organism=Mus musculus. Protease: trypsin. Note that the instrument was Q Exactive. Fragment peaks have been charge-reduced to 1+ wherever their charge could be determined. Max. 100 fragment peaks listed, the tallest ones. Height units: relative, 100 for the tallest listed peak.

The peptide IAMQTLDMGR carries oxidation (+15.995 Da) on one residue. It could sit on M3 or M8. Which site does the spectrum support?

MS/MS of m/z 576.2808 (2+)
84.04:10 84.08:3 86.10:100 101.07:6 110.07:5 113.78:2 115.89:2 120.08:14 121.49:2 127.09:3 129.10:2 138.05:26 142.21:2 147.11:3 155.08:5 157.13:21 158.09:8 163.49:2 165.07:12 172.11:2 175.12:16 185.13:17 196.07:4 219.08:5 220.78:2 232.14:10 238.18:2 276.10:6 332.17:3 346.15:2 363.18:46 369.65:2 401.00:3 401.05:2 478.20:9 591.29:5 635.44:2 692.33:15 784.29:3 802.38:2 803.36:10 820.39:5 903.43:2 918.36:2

There is a fit between y3 at 363.18, y4 at 478.20 and y6 at 692.33 and M3, and none between y3 at 363.18, y4 at 478.20 and y6 at 692.33 and M8. Site: M3. Peptide: IAM(+15.99)QTLDMGR.

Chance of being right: 99%
What each peak is:
m/z 84.04: immonium Q-NH3
m/z 86.10: immonium L/I
m/z 101.07: immonium Q
m/z 157.13: a2
m/z 158.09: y1-NH3
m/z 175.12: y1
m/z 185.13: b2
m/z 219.08: int AM(+15.99)
m/z 232.14: y2
m/z 276.10: int M(+15.99)Q
m/z 332.17: b3
m/z 346.15: y3-NH3
m/z 363.18: y3
m/z 478.20: y4
m/z 591.29: y5
m/z 692.33: y6
m/z 802.38: y7-H2O
m/z 803.36: y7-NH3
m/z 820.39: y7
m/z 903.43: y8-CH4SO